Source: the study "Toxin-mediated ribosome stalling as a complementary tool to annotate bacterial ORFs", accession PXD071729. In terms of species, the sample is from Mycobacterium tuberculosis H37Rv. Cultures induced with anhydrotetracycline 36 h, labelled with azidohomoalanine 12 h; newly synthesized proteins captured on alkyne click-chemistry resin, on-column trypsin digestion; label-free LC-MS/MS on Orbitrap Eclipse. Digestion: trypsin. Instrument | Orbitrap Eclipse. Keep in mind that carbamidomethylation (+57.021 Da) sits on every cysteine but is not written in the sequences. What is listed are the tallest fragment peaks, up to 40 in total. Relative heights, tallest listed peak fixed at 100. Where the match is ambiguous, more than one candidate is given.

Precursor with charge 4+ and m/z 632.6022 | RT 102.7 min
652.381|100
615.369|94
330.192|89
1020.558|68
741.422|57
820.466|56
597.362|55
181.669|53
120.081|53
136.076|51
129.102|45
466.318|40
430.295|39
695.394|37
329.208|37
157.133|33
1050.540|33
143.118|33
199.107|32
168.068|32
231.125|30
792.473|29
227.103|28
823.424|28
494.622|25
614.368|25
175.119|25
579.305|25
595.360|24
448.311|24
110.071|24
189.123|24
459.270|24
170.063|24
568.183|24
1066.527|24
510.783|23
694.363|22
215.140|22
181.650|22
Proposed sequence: RPLIDGPAPEPVKHPIDHVGVQR, probability 90%
Calculated mass: 2526.3819 Da; Matched intensity: 34%; Bonds covered: 9 of 22; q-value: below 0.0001; Protein's organism: Mycobacterium tuberculosis; Precursor neutral mass: 2526.380 Da
What each peak is: 110.071: imm H | 175.119: y1 | 459.270: y4 | 494.622: y13^3 | 510.783: y9^2 | 579.305: y10^2 | 595.360: b5 | 652.381: b6 | 695.394: y6 | 741.422: y13^2 | 792.473: a8 | 820.466: b8 | 1020.558: y9